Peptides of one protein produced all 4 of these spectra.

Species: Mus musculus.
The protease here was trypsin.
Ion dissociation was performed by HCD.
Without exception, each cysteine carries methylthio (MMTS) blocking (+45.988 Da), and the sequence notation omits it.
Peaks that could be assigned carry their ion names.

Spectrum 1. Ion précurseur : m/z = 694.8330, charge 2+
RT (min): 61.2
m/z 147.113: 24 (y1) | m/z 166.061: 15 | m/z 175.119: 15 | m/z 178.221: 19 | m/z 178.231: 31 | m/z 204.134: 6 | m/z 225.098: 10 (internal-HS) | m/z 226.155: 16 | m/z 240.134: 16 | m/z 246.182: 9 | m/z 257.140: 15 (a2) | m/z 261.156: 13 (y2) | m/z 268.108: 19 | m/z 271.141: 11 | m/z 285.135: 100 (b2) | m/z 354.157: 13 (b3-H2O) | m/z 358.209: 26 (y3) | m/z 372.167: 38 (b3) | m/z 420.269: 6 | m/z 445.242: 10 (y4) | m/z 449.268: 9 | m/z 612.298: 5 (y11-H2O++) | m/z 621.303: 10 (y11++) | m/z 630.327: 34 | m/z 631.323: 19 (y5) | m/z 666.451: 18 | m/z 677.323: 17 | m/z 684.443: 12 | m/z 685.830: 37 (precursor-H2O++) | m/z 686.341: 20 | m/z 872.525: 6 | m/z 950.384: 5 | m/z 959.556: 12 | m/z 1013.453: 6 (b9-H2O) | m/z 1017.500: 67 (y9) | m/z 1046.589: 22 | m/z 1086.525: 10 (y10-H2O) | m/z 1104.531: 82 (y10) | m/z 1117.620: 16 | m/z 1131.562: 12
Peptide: FHSPSTTWSPNK - near certain, 99%

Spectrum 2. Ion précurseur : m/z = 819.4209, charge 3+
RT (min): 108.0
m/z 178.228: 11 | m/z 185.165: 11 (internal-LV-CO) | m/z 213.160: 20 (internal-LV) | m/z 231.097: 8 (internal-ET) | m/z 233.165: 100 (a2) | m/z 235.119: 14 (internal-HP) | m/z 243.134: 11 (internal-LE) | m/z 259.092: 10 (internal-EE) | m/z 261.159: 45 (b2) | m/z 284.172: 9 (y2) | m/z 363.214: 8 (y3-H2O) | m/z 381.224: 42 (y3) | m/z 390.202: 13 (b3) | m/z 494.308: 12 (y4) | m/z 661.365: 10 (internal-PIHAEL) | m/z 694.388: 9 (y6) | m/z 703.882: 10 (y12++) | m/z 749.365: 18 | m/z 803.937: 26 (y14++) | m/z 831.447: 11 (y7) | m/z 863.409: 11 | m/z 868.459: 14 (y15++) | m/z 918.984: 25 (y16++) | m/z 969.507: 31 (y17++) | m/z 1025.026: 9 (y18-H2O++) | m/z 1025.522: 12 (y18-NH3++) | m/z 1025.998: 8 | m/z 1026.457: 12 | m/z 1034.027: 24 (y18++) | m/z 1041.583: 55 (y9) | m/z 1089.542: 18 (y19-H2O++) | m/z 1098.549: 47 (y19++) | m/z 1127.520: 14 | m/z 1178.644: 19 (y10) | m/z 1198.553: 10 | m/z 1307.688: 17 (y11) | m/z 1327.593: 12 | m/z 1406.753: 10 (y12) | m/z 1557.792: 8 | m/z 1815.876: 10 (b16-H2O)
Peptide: FLEETTESLVEHPIHAELPHK - near certain, 99%

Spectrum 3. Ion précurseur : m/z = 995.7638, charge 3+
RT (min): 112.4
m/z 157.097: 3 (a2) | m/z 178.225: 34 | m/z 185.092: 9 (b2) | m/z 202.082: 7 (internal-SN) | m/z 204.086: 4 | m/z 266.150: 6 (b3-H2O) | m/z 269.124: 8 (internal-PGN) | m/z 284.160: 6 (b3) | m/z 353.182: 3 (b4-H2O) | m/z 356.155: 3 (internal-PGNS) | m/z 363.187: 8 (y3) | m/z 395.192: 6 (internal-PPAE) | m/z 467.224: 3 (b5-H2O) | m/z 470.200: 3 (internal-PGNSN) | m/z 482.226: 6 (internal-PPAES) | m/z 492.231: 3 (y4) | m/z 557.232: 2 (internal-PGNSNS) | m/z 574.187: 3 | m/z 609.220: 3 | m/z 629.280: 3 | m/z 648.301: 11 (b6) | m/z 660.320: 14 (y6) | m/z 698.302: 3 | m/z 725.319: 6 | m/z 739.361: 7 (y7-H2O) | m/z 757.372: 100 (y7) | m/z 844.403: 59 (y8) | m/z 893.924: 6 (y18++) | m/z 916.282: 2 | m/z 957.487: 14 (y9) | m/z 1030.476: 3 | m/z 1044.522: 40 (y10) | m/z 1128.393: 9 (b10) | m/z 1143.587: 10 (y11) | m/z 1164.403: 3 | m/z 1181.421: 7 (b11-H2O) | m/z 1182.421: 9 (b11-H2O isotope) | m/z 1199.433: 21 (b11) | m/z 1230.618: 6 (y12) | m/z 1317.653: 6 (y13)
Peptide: SPVSNYSECDAPGNSNSSVSISPPAESEK - near certain, 99%

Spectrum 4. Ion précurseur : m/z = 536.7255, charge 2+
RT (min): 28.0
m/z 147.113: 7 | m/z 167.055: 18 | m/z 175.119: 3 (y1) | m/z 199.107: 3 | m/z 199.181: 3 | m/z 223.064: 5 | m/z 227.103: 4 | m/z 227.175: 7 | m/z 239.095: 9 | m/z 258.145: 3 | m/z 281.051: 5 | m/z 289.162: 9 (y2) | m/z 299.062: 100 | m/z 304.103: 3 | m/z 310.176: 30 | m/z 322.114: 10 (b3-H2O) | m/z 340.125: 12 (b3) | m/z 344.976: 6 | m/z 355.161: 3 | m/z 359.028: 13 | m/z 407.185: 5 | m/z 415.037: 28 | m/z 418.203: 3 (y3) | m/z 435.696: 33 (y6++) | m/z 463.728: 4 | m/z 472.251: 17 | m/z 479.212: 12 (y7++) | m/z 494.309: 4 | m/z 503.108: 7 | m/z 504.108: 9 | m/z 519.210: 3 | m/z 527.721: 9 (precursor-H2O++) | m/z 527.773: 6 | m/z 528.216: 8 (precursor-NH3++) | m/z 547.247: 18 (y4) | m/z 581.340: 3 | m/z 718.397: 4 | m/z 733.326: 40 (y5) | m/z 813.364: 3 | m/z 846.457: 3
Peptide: DSHWEENR - near certain, 99%

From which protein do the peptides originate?
MKIAA3013 protein (Scaf11, Q6ZPE9).

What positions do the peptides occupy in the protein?
SPVSNYSECDAPGNSNSSVSISPPAESEK (363-391), FLEETTESLVEHPIHAELPHK (736-756), FHSPSTTWSPNK (846-857), DSHWEENR (1096-1103).

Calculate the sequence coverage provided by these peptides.
5%, that is 70 of 1461 residues.